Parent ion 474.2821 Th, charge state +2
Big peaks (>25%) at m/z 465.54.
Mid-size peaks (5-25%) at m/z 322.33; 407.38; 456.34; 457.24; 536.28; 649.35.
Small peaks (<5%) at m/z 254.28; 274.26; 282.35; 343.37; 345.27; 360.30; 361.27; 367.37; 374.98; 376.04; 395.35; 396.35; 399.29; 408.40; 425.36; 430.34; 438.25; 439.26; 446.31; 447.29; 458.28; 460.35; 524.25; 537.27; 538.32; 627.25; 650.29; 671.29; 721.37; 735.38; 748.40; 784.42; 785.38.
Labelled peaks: 395.35 b4-NH3, 396.35 b4-NH3 M+1, 407.38 y3, 408.40 y3 M+1, 465.54 p-H2O++, 524.25 b5-NH3, 536.28 y4, 537.27 y4 M+1, 649.35 y5, 650.29 y5 M+1, 671.29 b6-NH3, 748.40 y6, 784.42 b7-NH3, 785.38 b7-NH3 M+1
Leading candidate: QAVLEFLK (confidence 0.99)
Modified residues: none
Mass error: +0.9 ppm
Backbone bonds with an ion: 4 of 7
Organism: Chlamydomonas reinhardtii
Neutral mass: 946.550 Da

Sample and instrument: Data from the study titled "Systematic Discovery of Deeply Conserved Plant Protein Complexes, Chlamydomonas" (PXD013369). Organism: Chlamydomonas reinhardtii. Sample conditions: run type: fraction series; material: whole cells; fraction: 50. Digestion: trypsin. Peptides were fragmented with CID. MS2 resolution: low (0.5 m/z tolerance).